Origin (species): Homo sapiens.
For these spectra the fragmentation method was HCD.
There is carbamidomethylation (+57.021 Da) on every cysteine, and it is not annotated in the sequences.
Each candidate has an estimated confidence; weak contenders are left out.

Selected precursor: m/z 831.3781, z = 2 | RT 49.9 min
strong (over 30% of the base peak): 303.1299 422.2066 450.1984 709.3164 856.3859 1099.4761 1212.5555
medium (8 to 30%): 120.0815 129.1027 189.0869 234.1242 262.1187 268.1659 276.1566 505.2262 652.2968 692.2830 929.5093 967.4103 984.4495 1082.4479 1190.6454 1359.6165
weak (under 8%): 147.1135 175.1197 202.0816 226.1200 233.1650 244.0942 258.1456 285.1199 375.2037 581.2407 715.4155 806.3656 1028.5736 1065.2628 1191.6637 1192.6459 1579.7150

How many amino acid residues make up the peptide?
14 residues in total.

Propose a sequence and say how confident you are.
TSNFIDQFGFNDEK (0.99)

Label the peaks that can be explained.
y1 = 147.1135, y2 = 276.1566, y4 = 505.2262, y5 = 652.2968, y6 = 709.3164, y7 = 856.3859, y8 = 984.4495, y9 = 1099.4761, y10 = 1212.5555, y11 = 1359.6165, b2 = 189.0869, b3 = 303.1299, b4 = 450.1984, b7 = 806.3656, y1-H2O = 129.1027, y2-H2O = 258.1456, y6-NH3 = 692.2830, y8-NH3 = 967.4103, y9-NH3 = 1082.4479, b3-H2O = 285.1199, a4 = 422.2066, internal-SN = 202.0816, internal-NF-CO = 234.1242, internal-DQ = 244.0942, internal-NF = 262.1187, internal-NFI = 375.2037, imm. F = 120.0815

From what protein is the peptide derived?
Serine/threonine-protein phosphatase 6 regulatory subunit 3 (PPP6R3, Q5H9R7), residues 555 to 568.

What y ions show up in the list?
y1, y2, y4, y5, y6, y7, y8, y9, y10 and y11.